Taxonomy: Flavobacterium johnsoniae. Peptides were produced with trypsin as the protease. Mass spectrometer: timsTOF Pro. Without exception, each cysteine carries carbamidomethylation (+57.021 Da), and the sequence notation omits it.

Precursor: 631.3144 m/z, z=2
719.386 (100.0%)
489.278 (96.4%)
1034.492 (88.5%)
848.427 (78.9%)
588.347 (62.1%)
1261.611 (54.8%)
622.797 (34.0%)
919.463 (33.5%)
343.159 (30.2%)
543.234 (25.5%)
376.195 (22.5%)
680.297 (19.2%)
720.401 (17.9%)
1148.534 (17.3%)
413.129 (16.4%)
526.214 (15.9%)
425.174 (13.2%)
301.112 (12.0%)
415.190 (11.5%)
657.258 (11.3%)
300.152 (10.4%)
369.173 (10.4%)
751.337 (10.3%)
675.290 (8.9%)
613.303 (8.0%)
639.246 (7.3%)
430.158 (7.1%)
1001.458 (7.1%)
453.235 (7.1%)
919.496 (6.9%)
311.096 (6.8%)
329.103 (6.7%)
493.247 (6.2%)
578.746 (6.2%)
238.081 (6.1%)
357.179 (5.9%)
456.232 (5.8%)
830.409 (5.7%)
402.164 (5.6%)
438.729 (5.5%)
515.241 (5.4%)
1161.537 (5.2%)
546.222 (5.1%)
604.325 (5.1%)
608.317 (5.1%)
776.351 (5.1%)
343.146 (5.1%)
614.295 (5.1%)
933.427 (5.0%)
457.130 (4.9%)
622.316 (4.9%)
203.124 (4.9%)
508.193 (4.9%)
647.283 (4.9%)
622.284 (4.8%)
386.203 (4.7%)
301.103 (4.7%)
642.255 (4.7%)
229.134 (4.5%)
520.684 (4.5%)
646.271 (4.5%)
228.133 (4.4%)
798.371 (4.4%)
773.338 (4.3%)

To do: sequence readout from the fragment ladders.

The neutral mass of the precursor (m/z 631.3144, 2+) is 1260.614 Da.

y series read C-terminus first; origin at water plus a proton (19.018):
y 376.195: +357.177 = a gap that this step does not resolve
y 489.278: +113.083 = L/I
y 588.347: +99.069 = V
y 719.386: +131.039 = M
y 848.427: +129.041 = E
y 919.463: +71.036 = A
y 1034.492: +115.029 = D
y 1148.534: +114.042 = N
The whole peptide (MH+) lies 113.09 above the last y ion, matching L/I

b series | from N-terminus | start H+ (1.007):
b2 228.133: +227.126 = tentatively A + R, or L/I + N, or Q + V, order unknown
b3 343.159: +115.026 = D
b5 543.234: +200.075 = tentatively A + E, order unknown
b7 773.338: +230.104 = tentatively E + T, or M + V, order unknown

From these steps alone: LNDAEMVL{357.177}. L is written for L/I.

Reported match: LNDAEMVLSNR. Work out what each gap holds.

357.177: SNR, 357.176 by calculation
The peptide's calculated mass is 1260.613 Da.

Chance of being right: 99%
Annotation: {"b2": 228.133, "internal-NDA": 301.112, "b3": 343.159, "y3": 376.195, "internal-NDAE": 430.158, "y4": 489.278, "a5": 515.241, "b5-NH3": 526.214, "b5": 543.234, "y5": 588.347, "precursor-H2O^2": 622.316, "precursor-NH3^2": 622.797, "b6-NH3": 657.258, "y6": 719.386, "b7": 773.338, "y7-H2O": 830.409, "y7": 848.427, "y8": 919.463, "y9": 1034.492, "y10": 1148.534, "precursor": 1261.611}